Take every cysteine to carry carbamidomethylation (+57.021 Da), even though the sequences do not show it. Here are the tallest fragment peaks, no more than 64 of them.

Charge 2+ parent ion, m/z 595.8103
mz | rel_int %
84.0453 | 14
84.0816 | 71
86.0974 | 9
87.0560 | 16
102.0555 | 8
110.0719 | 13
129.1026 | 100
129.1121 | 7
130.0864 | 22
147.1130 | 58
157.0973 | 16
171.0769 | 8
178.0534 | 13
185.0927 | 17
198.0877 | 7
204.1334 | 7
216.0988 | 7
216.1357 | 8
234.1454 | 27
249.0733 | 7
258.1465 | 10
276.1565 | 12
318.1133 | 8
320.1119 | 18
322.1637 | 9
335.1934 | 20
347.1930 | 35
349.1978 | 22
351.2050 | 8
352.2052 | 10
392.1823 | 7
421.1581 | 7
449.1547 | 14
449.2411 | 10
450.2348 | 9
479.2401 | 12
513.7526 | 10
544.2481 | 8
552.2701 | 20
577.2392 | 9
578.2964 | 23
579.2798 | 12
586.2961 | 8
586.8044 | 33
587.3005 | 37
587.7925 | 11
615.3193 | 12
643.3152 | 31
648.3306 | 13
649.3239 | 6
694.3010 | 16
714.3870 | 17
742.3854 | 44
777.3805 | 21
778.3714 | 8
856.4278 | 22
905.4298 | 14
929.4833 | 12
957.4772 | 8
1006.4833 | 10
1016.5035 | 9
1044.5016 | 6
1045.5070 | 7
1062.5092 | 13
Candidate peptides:
1. RNESGVVNTSK, 0.99
Elemental formula: C47H83N17O19
Source protein: Protein transport protein SEC24 (SEC24, P40482)
Protein's organism: Saccharomyces cerevisiae
Labelled peaks: y1 at 147.11; y2 at 234.15; y3 at 335.19; y4 at 449.24; b5 at 544.25; b6 at 643.32; b6++ at 322.16; b7 at 742.39; b8 at 856.43; b9 at 957.48; b9++ at 479.24; b10 at 1044.50; y1-H2O at 129.10; y1-NH3 at 130.09; y2-H2O at 216.14; y10-H2O at 1016.50; b10-H2O++ at 513.75; a1 at 129.11; a6 at 615.32; a7 at 714.39; a9 at 929.48; precursor-H2O++ at 586.80; precursor-NH3++ at 587.30; imm(E-H2O) at 84.05; imm(K-NH3) at 84.08; imm(N) at 87.06; imm(E) at 102.06; b10 13C at 1045.51

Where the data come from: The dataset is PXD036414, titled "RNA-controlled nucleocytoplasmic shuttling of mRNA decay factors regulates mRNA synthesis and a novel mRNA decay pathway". Source organism: Saccharomyces cerevisiae. FLAG-tagged Xrn1 interactome affinity purified from yeast, separated by SDS-PAGE, in-gel trypsin digestion, LC-MS/MS on Q Exactive. Conditions of this sample: treatment: anti-FLAG pull-down (bait Xrn1-FLAG); extract: SDS-PAGE in-gel tryptic digest. Digest: trypsin. Spectra from Q Exactive, fragmentation method HCD.